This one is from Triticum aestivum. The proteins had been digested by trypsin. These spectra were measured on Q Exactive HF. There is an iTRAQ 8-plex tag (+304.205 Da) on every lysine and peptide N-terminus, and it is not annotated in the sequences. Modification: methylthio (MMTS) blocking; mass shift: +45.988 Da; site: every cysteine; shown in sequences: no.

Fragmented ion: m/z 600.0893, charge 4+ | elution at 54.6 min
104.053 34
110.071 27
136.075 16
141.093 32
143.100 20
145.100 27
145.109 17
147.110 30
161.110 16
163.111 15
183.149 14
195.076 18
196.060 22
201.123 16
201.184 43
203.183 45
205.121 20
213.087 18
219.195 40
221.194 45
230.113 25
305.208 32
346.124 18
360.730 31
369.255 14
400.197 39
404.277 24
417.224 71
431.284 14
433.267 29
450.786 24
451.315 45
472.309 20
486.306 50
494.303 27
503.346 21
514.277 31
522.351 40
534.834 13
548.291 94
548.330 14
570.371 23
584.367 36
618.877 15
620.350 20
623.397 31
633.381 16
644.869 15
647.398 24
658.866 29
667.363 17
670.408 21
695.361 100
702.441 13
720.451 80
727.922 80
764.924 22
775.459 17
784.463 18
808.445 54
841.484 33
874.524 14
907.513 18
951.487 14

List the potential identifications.
KYAPVCITM(ox)PTAK
Confidence: very high

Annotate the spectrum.
- 104.053: imm. M
- 136.075: imm. Y
- 305.208: whole tag
- 346.124: int PVC
- 360.730: y4^2+
- 369.255: b1^2+
- 450.786: b2^2+
- 451.315: y1
- 486.306: b3^2+
- 522.351: y2
- 534.834: b4^2+
- 584.367: b5^2+
- 623.397: y3
- 658.866: b6^2+
- 702.441: y4-H2O
- 720.451: y4